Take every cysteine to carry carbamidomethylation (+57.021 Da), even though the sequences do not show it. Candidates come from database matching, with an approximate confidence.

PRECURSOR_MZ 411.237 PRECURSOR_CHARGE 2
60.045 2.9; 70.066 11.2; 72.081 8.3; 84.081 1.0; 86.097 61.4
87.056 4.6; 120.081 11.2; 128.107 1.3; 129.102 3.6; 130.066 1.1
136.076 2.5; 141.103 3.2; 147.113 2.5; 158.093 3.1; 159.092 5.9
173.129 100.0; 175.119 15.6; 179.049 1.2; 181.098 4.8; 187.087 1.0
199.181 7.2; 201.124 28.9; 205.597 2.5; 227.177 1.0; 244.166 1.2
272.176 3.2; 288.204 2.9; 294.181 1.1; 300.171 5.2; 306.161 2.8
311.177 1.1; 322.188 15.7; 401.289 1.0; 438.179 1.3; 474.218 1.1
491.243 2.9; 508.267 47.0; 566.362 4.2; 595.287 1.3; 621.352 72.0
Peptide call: SLLHSHK
ID confidence: about even
Measured neutral mass: 820.459 Da
Fragment annotation: {"a1": 60.045, "imm K-NH3": 84.081, "imm L/I": 86.097, "y1-H2O": 129.102, "y1": 147.113, "a2": 173.129, "int LL-CO": 199.181, "b2": 201.124, "int LL": 227.177, "y5^2+": 311.177, "y4": 508.267, "y5": 621.352}

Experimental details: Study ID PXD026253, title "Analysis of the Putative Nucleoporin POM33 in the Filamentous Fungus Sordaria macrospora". The biological source of the sample is Sordaria macrospora. The sample: material: mycelium; medium: biomalt maize medium (BMM), liquid; time: 3 days growth; extract: anti-TagRFP-T pulldown, in-gel tryptic digest. Proteins were proteolysed with trypsin. The instrument was Q Exactive HF. Processing: isotope clusters collapsed and converted to charge 1; other peaks left as measured.